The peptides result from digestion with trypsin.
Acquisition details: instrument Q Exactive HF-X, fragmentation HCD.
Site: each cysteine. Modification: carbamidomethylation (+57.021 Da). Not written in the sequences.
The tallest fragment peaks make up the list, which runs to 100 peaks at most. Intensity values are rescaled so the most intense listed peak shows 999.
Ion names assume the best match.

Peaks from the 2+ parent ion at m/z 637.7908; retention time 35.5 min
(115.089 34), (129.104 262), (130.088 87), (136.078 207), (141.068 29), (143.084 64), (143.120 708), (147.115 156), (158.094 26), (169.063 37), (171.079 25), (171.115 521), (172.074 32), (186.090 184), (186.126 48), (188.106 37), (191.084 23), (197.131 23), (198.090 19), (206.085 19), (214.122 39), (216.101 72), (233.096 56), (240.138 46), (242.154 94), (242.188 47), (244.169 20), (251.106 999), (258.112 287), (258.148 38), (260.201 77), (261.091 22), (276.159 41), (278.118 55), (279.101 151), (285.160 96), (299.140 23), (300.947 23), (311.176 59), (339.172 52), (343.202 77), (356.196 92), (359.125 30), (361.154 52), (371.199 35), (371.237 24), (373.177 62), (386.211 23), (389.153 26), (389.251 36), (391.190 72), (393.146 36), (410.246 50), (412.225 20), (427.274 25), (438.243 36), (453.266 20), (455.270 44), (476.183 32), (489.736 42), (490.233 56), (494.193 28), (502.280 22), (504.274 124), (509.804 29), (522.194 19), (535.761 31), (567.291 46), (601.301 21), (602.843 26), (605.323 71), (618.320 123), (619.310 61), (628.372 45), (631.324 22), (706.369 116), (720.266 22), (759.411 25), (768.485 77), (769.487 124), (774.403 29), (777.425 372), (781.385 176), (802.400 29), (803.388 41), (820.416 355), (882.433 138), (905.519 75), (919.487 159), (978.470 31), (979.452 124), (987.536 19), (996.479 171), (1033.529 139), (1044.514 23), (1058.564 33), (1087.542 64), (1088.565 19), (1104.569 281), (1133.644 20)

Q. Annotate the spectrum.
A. 147.115 y1 +K; 260.201 y2 +I; 504.274 y4 +DE; 618.320 y5 +N; 781.385 y6 +Y; 882.433 y7 +T; 996.479 y8 +N; 279.101 b2 +DY; 393.146 b3 +N; 494.193 b4 +T; 129.104 y1-18; 130.088 y1-17; 242.188 y2-18; 371.237 y3-18; 978.470 y8-18; 979.452 y8-17; 489.736 y8-18(2+); 490.233 y8-17(2+); 261.091 b2-18; 476.183 b4-18; 251.106 a2; 359.125 NDE internal; 522.194 YNDE internal; 136.078 imm. Y

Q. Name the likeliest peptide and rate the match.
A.
1. DYNTYNDEIK | 0.99
Probably co-isolated: AADLKPLYQEK [z=2] - 143.084 b2; 258.112 b3; 276.159 y2; 371.199 b4; 777.425 y6; 905.519 y7; 1133.644 y9